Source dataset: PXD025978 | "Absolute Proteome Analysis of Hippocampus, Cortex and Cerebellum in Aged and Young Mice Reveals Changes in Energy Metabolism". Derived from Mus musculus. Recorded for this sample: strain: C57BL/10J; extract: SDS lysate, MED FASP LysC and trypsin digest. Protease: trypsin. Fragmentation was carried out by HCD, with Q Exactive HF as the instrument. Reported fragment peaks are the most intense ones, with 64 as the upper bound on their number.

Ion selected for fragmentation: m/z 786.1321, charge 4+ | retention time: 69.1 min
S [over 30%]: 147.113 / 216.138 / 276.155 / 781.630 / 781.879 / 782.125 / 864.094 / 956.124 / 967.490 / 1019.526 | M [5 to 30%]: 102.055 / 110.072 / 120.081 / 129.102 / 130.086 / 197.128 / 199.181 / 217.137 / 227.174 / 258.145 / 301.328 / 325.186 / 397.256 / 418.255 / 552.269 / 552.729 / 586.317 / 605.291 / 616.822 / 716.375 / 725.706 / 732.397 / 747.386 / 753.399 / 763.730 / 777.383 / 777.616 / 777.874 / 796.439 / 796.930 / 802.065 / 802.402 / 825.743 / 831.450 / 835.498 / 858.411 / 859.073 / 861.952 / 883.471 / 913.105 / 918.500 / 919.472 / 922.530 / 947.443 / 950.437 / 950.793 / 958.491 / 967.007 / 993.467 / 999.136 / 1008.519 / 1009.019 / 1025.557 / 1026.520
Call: QRPQATAEQIRLAQMISDHNDADFEEK (almost certain)
Modifications: none
Calculated monoisotopic mass: 3140.4945 Da
Observed mass: 3140.499 Da
Order not fixed by the main ion series: Q1-A7, E8-A13, S17-D18
What each peak is:
* 147.11 = y1
* 276.16 = y2
* 552.27 = y4
* 552.73 = y9++
* 753.40 = b7
* 732.40 = b13++
* 796.44 = b14++
* 861.95 = b15++
* 918.50 = b16++
* 1019.53 = b18++
* 725.71 = b19+++
* 763.73 = b20+++
* 802.07 = b21+++
* 825.74 = b22+++
* 864.09 = b23+++
* 913.11 = b24+++
* 956.12 = b25+++
* 999.14 = b26+++
* 129.10 = y1-H2O
* 130.09 = y1-NH3
* 258.15 = y2-H2O
* 993.47 = b9-NH3
* 781.63 = p-H2O++++
* 781.88 = p-NH3++++
* 102.06 = imm(E)
* 110.07 = imm(H)
* 120.08 = imm(F)
* 782.13 = p-NH3++++ 13C
* 802.40 = b21+++ 13C